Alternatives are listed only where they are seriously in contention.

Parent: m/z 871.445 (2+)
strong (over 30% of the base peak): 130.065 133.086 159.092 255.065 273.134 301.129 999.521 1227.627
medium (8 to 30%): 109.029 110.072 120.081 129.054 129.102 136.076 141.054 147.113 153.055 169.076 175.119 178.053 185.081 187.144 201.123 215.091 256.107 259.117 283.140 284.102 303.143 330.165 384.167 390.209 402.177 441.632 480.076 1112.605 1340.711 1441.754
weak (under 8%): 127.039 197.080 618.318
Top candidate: NWTLDLPANVVEGSAR
Confidence: confident, 99%
Mods: none | Matched intensity: 55% | Cleavages seen: 8 of 15 | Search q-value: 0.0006 | Precursor neutral mass: 1740.875 Da
Peak annotations:
999.521,y10
273.134,a2
301.129,b2
159.092,immonium W
1227.627,y12
390.209,y4
284.102,b2-NH3
384.167,b3-H2O
175.119,y1
1112.605,y11
283.140,internal PAN
1340.711,y13
402.177,b3
1441.754,y14
330.165,internal TLD
618.318,y6

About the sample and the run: organism=Rattus norvegicus. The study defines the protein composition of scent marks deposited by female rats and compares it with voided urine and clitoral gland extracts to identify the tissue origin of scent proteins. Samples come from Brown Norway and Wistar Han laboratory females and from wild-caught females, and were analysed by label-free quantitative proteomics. Sample details: method: nanoLC-MS/MS, data-dependent acquisition, label-free. Digestion enzyme: trypsin.